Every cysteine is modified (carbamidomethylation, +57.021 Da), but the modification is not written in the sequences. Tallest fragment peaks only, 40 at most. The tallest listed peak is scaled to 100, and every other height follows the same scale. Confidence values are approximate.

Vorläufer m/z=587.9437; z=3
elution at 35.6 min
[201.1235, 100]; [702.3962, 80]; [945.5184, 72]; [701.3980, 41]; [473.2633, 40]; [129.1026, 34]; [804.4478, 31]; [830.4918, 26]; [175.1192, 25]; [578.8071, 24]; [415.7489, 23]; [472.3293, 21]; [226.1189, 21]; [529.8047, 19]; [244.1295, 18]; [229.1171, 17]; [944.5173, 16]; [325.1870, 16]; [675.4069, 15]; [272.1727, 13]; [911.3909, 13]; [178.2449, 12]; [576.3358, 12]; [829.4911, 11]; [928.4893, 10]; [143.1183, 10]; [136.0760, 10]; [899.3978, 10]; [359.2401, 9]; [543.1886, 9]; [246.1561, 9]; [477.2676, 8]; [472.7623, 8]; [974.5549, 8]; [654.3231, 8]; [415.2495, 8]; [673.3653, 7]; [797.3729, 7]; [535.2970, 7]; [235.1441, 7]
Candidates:
* APCINHGINMTYSQR - leaning
Observed mass: 1760.809 Da
Peak labels: 136.0760 -> imm. Y, 175.1192 -> y1, 654.3231 -> y5, 797.3729 -> y13++, 899.3978 -> y7

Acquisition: In terms of species, the sample is from Moorella thermoacetica ATCC 39073. Experimental condition: strain: ATCC 39073. Enzyme: trypsin. For these measurements the instrument was Orbitrap Fusion Lumos and fragmentation was done by HCD.